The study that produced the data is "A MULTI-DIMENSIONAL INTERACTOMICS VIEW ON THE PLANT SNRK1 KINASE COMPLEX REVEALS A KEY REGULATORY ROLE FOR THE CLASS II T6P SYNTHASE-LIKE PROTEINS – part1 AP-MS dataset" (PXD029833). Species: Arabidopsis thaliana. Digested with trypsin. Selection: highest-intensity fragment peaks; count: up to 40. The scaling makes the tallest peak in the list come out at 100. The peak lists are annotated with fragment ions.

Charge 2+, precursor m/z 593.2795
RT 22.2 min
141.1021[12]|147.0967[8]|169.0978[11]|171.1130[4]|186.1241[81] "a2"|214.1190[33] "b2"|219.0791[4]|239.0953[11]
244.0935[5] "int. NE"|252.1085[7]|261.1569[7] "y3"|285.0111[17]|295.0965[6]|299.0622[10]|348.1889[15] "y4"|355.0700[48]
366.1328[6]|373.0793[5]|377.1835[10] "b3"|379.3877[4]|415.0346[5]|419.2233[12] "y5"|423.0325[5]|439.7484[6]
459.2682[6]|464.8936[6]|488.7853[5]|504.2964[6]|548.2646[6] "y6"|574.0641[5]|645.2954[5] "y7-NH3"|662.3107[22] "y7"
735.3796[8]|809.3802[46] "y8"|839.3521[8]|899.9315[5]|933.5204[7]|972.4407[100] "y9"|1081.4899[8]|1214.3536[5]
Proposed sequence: NVYFNEASGGK, 99%
PTMs: none; Elemental formula: C52H76N14O18; Calculated mass: 1184.5462 Da; Error: -1.5 ppm; Protein: Tubulin beta-9 chain (TUBB9, P29517); Taxon: Arabidopsis thaliana; Neutral mass: 1184.544 Da; Stretches of unproven order: N1-V2, G9-K11